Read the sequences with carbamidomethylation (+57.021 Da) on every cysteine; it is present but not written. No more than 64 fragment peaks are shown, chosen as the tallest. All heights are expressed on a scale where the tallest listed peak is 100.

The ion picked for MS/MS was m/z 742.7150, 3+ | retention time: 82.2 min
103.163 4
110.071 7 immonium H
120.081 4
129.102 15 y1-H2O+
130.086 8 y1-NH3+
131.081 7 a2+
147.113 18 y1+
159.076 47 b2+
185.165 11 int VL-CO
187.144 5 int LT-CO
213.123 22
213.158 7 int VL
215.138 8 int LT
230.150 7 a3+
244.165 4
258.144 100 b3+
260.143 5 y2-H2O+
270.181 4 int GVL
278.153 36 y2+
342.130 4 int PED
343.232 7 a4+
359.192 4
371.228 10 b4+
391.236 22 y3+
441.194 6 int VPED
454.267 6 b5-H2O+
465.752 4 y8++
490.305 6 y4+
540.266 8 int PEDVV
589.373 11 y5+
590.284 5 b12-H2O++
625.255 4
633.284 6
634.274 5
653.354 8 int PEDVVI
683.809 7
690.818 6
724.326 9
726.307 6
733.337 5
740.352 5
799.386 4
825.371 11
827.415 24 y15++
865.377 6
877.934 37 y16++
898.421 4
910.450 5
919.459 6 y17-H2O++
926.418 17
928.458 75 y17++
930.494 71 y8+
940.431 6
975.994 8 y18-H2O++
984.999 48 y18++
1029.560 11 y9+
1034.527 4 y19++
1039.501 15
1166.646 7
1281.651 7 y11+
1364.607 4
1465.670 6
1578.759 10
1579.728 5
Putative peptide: TGVLTTGDSLDHVPEDVVIMK
ID confidence: 99%
Chemical formula: C96H160N24O34S | Monoisotopic mass: 2225.1249 Da | Mass error: -0.8 ppm | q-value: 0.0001 | Organism: Marchantia polymorpha

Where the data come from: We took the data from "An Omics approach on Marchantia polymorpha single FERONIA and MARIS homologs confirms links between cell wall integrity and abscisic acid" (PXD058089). Sampled organism(s): Marchantia polymorpha. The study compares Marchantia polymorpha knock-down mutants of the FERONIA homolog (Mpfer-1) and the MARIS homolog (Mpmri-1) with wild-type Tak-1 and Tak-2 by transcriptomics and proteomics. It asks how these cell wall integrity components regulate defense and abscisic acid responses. The protein sample was treated with trypsin for digestion. The instrument in this experiment was Q Exactive Plus; ions were fragmented by HCD.